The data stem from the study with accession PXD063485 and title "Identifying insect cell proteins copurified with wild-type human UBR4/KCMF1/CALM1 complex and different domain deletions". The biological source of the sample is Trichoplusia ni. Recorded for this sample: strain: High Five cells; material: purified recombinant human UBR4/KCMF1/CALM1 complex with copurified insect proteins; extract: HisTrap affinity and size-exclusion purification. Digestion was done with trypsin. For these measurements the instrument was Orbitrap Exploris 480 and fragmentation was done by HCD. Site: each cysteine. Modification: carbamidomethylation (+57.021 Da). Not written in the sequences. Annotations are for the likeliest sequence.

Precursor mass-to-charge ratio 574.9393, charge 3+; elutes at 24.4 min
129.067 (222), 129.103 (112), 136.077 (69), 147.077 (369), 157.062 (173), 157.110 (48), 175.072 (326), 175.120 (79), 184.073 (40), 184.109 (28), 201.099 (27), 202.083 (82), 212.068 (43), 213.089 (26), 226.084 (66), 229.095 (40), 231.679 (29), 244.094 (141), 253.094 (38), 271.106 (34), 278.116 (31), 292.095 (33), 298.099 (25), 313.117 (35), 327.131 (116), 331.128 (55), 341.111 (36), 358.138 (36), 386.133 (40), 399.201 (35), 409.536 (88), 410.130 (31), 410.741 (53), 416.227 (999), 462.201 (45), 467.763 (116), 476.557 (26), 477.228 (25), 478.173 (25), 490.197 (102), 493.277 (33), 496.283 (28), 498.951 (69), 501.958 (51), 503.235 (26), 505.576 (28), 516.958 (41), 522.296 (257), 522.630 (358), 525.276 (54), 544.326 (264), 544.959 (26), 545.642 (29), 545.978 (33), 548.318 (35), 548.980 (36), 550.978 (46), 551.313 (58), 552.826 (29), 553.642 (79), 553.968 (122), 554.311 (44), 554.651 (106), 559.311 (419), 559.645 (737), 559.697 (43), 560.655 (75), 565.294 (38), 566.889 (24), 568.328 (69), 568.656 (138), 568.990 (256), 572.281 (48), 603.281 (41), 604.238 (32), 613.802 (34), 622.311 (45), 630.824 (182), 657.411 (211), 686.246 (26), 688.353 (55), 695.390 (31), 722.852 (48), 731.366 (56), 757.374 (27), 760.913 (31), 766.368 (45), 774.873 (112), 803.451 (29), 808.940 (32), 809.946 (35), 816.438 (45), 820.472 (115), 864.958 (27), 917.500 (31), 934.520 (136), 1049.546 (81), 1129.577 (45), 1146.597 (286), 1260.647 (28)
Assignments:
mz,ion
175.120,y1 +R
416.227,y4 +PGS
544.326,y5 +K
657.411,y6 +I
820.472,y7 +Y
410.741,y7^2
934.520,y8 +N
467.763,y8^2
1049.546,y9 +D
525.276,y9^2
1146.597,y10 +P
1260.647,y11 +N
630.824,y11^2
731.366,y13^2 +SN
774.873,y14^2 +S
175.072,b2 +SS
157.110,y1-H2O
399.201,y4-NH3
803.451,y7-NH3
917.500,y8-NH3
1129.577,y10-NH3
565.294,y10-NH3^2
622.311,y11-NH3^2
722.852,y13-NH3^2
766.368,y14-NH3^2
157.062,b2-H2O
244.094,b3-H2O
331.128,b4-H2O
147.077,a2
184.073,int(SN-H2O)
201.099,int(NN-CO)
202.083,int(SN)
213.089,int(PD)
229.095,int(NN)
278.116,int(NY)
327.131,int(NPD)
490.197,int(PDNY)
603.281,int(PDNYI)
136.077,imm Y
Interpretation: SSSSNNPDNYIKPGSR [0.99]
Mods: none
Precursor error: -0.5 ppm
Bonds covered: 11 of 15
From protein: Serine/arginine repetitive matrix protein 1-like (LOC113503657, A0A7E5WMZ1)
Location: 107-122
Species: Trichoplusia ni
Precursor neutral mass: 1721.796 Da
Order not fixed by the main ion series: S4-N5, P13-S15